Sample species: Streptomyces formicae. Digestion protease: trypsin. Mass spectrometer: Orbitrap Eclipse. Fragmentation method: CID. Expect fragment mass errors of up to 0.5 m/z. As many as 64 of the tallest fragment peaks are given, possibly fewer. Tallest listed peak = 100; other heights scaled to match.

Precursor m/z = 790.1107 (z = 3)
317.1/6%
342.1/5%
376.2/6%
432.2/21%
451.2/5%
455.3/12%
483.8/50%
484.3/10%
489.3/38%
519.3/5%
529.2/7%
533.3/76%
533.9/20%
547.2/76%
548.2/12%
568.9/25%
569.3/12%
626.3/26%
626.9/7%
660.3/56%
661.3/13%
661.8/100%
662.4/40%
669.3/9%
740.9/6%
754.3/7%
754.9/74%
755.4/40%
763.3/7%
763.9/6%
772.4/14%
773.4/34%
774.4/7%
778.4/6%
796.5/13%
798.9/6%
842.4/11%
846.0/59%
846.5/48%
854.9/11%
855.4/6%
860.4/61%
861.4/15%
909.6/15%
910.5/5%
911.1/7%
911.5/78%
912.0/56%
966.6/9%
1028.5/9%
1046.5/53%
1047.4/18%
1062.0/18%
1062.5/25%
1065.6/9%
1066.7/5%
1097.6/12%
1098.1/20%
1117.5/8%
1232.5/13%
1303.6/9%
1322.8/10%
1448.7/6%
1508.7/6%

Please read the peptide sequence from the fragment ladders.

The precursor, m/z 790.1107 with charge state 3+, has neutral mass 2367.310 Da.

Here is the y series, read from the C-terminus and starting from water plus a proton (19.018):
y ion 317.1: +298.1 = residues left unassigned
y ion 432.2: +115.1 = D
y ion 547.2: +115.0 = D
y ion 660.3: +113.1 = L/I
y ion 773.4: +113.1 = L/I
y ion 860.4: +87.0 = S
y ion 1046.5: +186.1 = W
y ion 1117.5: +71.0 = A
y ion 1232.5: +115.0 = D
y ion 1303.6: +71.1 = A
End of the y ladder to MH+: 1064.7 = residues left unassigned

b-ion ladder, read starting at the N-terminus, from a single proton (1.007):
b1 376.2: +375.2 = A with the terminal +304.21
b2 489.3: +113.1 = L/I
b ion 796.5: +307.2 = tentatively C(+57.02) + F, or C(+57.02) + M(+15.99), order unknown
b ion 909.6: +113.1 = L/I
b ion 966.6: +57.0 = G
b ion 1065.6: +99.0 = V
b ion 1322.8: +257.2 = tentatively A + W, or C(+57.02) + P, or E + Q, or R + T, order unknown
b ion 1508.7: +185.9 = W

Sequence with mass gaps: (tmtpro)-AL{307.2}LGVADAWSLLDD{298.1}. L = Leu or Ile.

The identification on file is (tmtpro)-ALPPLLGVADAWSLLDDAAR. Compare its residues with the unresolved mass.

PPL accounts for the 307.2 gap (calc. 307.190).
AAR accounts for the 298.1 gap (calc. 298.175).
Whole peptide: calculated 2367.312 Da, measured 2367.310.

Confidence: very strong, 99%
Peaks accounted for:
  317.1 y3 +AAR
  432.2 y4 +D
  547.2 y5 +D
  660.3 y6 +L
  773.4 y7 +L
  860.4 y8 +S
  1046.5 y9 +W
  1117.5 y10 +A
  1232.5 y11 +D
  1303.6 y12 +A
  376.2 b1 +(tmtpro)-A
  489.3 b2 +L
  796.5 b5 +PPL
  909.6 b6 +L
  455.3 b6++
  966.6 b7 +G
  483.8 b7++
  1065.6 b8 +V
  533.3 b8++
  568.9 b9++ +A
  626.3 b10++ +D
  1322.8 b11 +A
  661.8 b11++
  1508.7 b12 +W
  754.9 b12++
  854.9 b14++ +SL
  911.5 b15++ +L
  1062.5 b18++ +DDA
  1098.1 b19++ +A
  529.2 y5-H2O
  842.4 y8-H2O
  1028.5 y9-H2O
  846.0 b14-H2O++
  548.2 y5 isotope
  661.3 y6 isotope
  774.4 y7 isotope
  861.4 y8 isotope
  910.5 b6 isotope
  1047.4 y9 isotope
  1066.7 b8 isotope